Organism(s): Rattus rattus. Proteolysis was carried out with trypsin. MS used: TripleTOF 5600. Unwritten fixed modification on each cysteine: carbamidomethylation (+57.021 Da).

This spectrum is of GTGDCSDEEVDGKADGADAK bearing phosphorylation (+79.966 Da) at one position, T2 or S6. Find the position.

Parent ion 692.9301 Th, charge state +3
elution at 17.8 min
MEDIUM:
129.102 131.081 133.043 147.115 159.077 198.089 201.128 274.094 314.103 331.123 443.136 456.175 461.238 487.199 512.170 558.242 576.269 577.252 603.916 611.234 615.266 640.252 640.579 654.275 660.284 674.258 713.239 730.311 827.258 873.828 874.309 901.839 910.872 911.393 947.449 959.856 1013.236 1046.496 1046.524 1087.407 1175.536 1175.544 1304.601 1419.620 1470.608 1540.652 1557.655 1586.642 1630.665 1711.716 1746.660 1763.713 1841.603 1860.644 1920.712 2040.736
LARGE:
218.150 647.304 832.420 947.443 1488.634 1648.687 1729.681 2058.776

The site is S6, and the peptide is written GTGDCS(+79.97)DEEVDGKADGADAK. There is a fit between y18^2 at 959.856, y15 at 1586.642 and y16 at 1746.660 and S6, and none between y18^2 at 959.856, y15 at 1586.642 and y16 at 1746.660 and T2.

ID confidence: confident
Fragment ions: 129.102 -> y1-H2O, 131.081 -> a2, 133.043 -> immonium C(cam), 147.115 -> y1, 159.077 -> b2, 198.089 -> b3-H2O, 218.150 -> y2, 331.123 -> b4, 461.238 -> y5, 558.242 -> y6-H2O, 576.269 -> y6, 647.304 -> y7, 832.420 -> y9, 873.828 -> y16^2, 910.872 -> y18-H3PO4^2, 947.443 -> y10, 959.856 -> y18^2, 1013.236 -> b9-H2O, 1046.524 -> y11, 1175.544 -> y12, 1304.601 -> y13, 1419.620 -> y14, 1488.634 -> y15-H3PO4, 1586.642 -> y15, 1648.687 -> y16-H3PO4, 1746.660 -> y16, 1763.713 -> y17-H3PO4, 1841.603 -> b18-H2O